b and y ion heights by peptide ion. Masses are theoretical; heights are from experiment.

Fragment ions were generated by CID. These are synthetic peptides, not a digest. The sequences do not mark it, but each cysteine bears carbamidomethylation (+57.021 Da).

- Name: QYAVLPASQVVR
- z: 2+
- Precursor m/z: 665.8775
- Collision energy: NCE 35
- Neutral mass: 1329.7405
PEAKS
274.187 ... 20 [y(2)]
292.129 ... 40 [b(2)]
363.166 ... 60 [b(3)]
378.722 ... 20 [y(7)++]
435.264 ... 40 [y(8)++]
462.235 ... 70 [b(4)]
501.314 ... 20 [y(4)]
575.319 ... 160 [b(5)]
588.346 ... 30 [y(5)]
601.848 ... 20 [y(11)++]
659.383 ... 10 [y(6)]
756.436 ... 1000 [y(7)]
869.520 ... 360 [y(8)]
968.589 ... 90 [y(9)]
1039.626 ... 90 [y(10)]
1156.636 ... 30 [b(11)]
END

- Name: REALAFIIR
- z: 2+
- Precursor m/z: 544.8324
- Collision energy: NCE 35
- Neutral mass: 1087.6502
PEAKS
175.119 ... 854 [y(1)]
271.158 ... 267 [b(5)++]
274.681 ... 27 [y(4)++]
286.151 ... 187 [b(2)]
288.203 ... 413 [y(2)]
310.200 ... 200 [y(5)++]
344.692 ... 253 [b(6)++]
357.188 ... 160 [b(3)]
366.742 ... 40 [y(6)++]
401.287 ... 187 [y(3)]
402.261 ... 107 [y(7)++]
457.777 ... 147 [b(8)++]
466.782 ... 133 [y(8)++]
470.272 ... 467 [b(4)]
548.355 ... 53 [y(4)]
619.393 ... 227 [y(5)]
688.378 ... 600 [b(6)]
732.477 ... 267 [y(6)]
801.462 ... 1000 [b(7)]
803.514 ... 480 [y(7)]
914.546 ... 920 [b(8)]
932.556 ... 467 [y(8)]
END

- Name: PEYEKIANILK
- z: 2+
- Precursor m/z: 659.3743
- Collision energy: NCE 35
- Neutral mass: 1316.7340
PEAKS
227.103 ... 294 [b(2)]
260.197 ... 196 [y(2)]
373.281 ... 98 [y(3)]
380.697 ... 39 [b(6)++]
390.166 ... 216 [b(3)]
400.274 ... 157 [y(7)++]
416.216 ... 196 [b(7)++]
464.795 ... 59 [y(8)++]
473.237 ... 78 [b(8)++]
487.324 ... 294 [y(4)]
519.209 ... 373 [b(4)]
529.779 ... 196 [b(9)++]
546.327 ... 1000 [y(9)++]
558.361 ... 608 [y(5)]
586.322 ... 216 [b(10)++]
610.848 ... 353 [y(10)++]
647.304 ... 353 [b(5)]
671.445 ... 569 [y(6)]
760.388 ... 216 [b(6)]
799.540 ... 471 [y(7)]
831.425 ... 177 [b(7)]
928.583 ... 353 [y(8)]
945.468 ... 177 [b(8)]
1058.552 ... 353 [b(9)]
1091.646 ... 686 [y(9)]
1171.636 ... 392 [b(10)]
1220.688 ... 39 [y(10)]
END

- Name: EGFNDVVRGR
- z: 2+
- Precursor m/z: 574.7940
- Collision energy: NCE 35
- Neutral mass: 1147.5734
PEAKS
175.119 ... 30 [y(1)]
232.140 ... 70 [y(2)]
293.693 ... 410 [y(5)++]
351.206 ... 20 [y(6)++]
388.242 ... 20 [y(3)]
408.228 ... 50 [y(7)++]
448.183 ... 10 [b(4)]
481.762 ... 60 [y(8)++]
487.310 ... 20 [y(4)]
510.273 ... 1000 [y(9)++]
563.210 ... 100 [b(5)]
586.378 ... 240 [y(5)]
662.278 ... 20 [b(6)]
701.405 ... 20 [y(6)]
815.448 ... 10 [y(7)]
917.448 ... 50 [b(8)]
974.469 ... 40 [b(9)]
1019.538 ... 20 [y(9)]
END

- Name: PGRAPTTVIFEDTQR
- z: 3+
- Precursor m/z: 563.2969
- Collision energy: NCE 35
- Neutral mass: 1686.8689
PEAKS
175.119 ... 20 [y(1)]
260.130 ... 20 [y(4)++]
290.664 ... 30 [b(6)++]
303.178 ... 30 [y(2)]
311.183 ... 20 [b(3)]
341.188 ... 70 [b(7)++]
382.220 ... 230 [b(4)]
390.722 ... 800 [b(8)++]
398.185 ... 270 [y(6)++]
404.225 ... 110 [y(3)]
447.264 ... 660 [b(9)++]
454.727 ... 260 [y(7)++]
504.261 ... 30 [y(8)++]
519.252 ... 350 [y(4)]
520.798 ... 380 [b(10)++]
554.785 ... 70 [y(9)++]
580.320 ... 40 [b(6)]
585.319 ... 250 [b(11)++]
642.833 ... 170 [b(12)++]
648.295 ... 610 [y(5)]
681.368 ... 100 [b(7)]
693.357 ... 60 [b(13)++]
757.386 ... 60 [b(14)++]
780.436 ... 530 [b(8)]
795.363 ... 1000 [y(6)]
795.915 ... 380 [y(14)++]
893.520 ... 230 [b(9)]
908.447 ... 260 [y(7)]
END

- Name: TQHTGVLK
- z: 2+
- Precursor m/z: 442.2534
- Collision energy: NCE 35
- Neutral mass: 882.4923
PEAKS
147.113 ... 40 [y(1)]
230.114 ... 230 [b(2)]
260.197 ... 60 [y(2)]
327.700 ... 280 [y(6)++]
359.265 ... 30 [y(3)]
367.172 ... 130 [b(3)]
391.730 ... 40 [y(7)++]
416.287 ... 650 [y(4)]
468.220 ... 30 [b(4)]
517.334 ... 420 [y(5)]
525.242 ... 10 [b(5)]
624.310 ... 60 [b(6)]
654.393 ... 1000 [y(6)]
737.394 ... 130 [b(7)]
END

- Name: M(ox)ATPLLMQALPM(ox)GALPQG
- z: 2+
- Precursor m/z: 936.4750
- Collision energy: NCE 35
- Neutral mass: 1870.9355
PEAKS
301.151 ... 130 [y(3)]
414.235 ... 40 [y(4)]
530.264 ... 20 [b(5)]
542.293 ... 20 [y(6)]
643.348 ... 30 [b(6)]
689.329 ... 10 [y(7)]
774.389 ... 80 [b(7)]
786.381 ... 1000 [y(8)]
899.466 ... 180 [y(9)]
902.447 ... 70 [b(8)]
970.503 ... 80 [y(10)]
973.485 ... 100 [b(9)]
1086.569 ... 760 [b(10)]
1098.561 ... 130 [y(11)]
1183.621 ... 20 [b(11)]
1229.602 ... 50 [y(12)]
1330.657 ... 30 [b(12)]
1342.686 ... 40 [y(13)]
1458.715 ... 50 [b(14)]
1552.823 ... 50 [y(15)]
1571.799 ... 280 [b(15)]
END

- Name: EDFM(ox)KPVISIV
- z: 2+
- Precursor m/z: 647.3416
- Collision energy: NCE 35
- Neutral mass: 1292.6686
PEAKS
231.170 ... 146 [y(2)]
245.077 ... 333 [b(2)]
318.202 ... 292 [y(3)]
392.145 ... 83 [b(3)]
431.286 ... 208 [y(4)]
432.202 ... 83 [b(7)++]
488.744 ... 104 [b(8)++]
525.307 ... 354 [y(9)++]
530.355 ... 167 [y(5)]
532.260 ... 625 [b(9)++]
539.181 ... 292 [b(4)]
582.820 ... 312 [y(10)++]
588.802 ... 1000 [b(10)++]
627.408 ... 396 [y(6)]
667.276 ... 146 [b(5)]
755.503 ... 354 [y(7)]
764.328 ... 521 [b(6)]
863.397 ... 500 [b(7)]
902.538 ... 167 [y(8)]
976.481 ... 854 [b(8)]
1049.606 ... 146 [y(9)]
1063.513 ... 521 [b(9)]
1164.633 ... 21 [y(10)]
1176.597 ... 62 [b(10)]
END

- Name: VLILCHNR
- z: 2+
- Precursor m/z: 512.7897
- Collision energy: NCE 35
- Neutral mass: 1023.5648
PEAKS
175.119 ... 40 [y(1)]
213.160 ... 320 [b(2)]
289.162 ... 100 [y(2)]
293.629 ... 30 [y(4)++]
326.244 ... 270 [b(3)]
350.171 ... 140 [y(5)++]
406.713 ... 1000 [y(6)++]
425.734 ... 90 [b(7)++]
426.221 ... 220 [y(3)]
439.328 ... 50 [b(4)]
463.255 ... 260 [y(7)++]
586.251 ... 510 [y(4)]
599.359 ... 30 [b(5)]
699.336 ... 660 [y(5)]
736.417 ... 70 [b(6)]
812.420 ... 440 [y(6)]
850.460 ... 40 [b(7)]
925.504 ... 20 [y(7)]
END